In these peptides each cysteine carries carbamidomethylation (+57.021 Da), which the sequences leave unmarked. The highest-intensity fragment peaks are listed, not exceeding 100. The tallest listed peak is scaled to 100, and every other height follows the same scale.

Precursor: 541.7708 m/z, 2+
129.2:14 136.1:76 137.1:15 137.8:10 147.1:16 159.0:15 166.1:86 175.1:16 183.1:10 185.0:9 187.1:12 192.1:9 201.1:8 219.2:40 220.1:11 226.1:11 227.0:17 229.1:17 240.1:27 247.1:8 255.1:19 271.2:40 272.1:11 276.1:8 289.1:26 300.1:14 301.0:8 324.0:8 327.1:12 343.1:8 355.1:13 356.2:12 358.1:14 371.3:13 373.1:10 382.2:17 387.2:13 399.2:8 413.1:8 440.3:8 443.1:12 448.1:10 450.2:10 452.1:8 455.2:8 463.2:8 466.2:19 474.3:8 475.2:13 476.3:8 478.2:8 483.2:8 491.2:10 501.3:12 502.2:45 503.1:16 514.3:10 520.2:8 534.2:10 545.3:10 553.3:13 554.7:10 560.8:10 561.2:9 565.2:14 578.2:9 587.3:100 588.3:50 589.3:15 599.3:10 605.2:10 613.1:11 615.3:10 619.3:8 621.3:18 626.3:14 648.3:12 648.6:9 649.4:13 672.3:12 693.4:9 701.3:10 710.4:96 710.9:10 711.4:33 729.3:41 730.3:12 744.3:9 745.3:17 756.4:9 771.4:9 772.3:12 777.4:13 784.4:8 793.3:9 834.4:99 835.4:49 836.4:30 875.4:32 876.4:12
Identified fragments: y1 +R at 175.1, y2 +N at 289.1, y4 +GP at 443.1, b4 at 466.2, b5 +S at 553.3, y2-H2O at 271.2, b4-H2O at 448.1
Sequences that fit:
1. HQSLSSGPNR, probability 0.90
PTMs: none | Theoretical neutral mass: 1081.5265 Da | Error: +0.5 ppm | Share of listed intensity explained: 7% | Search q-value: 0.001 | Neutral mass: 1081.527 Da | Residues whose order the peaks leave open: H1-L4, G7-P8

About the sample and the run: Sample from Trichodesmium erythraeum IMS101. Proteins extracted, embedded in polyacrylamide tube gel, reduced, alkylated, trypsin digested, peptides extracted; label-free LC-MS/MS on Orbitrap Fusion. Sample details: strain: IMS101. The proteins underwent trypsin digestion. Instrument for these spectra: Orbitrap Fusion. The fragment scans are low resolution (about ±0.5 m/z).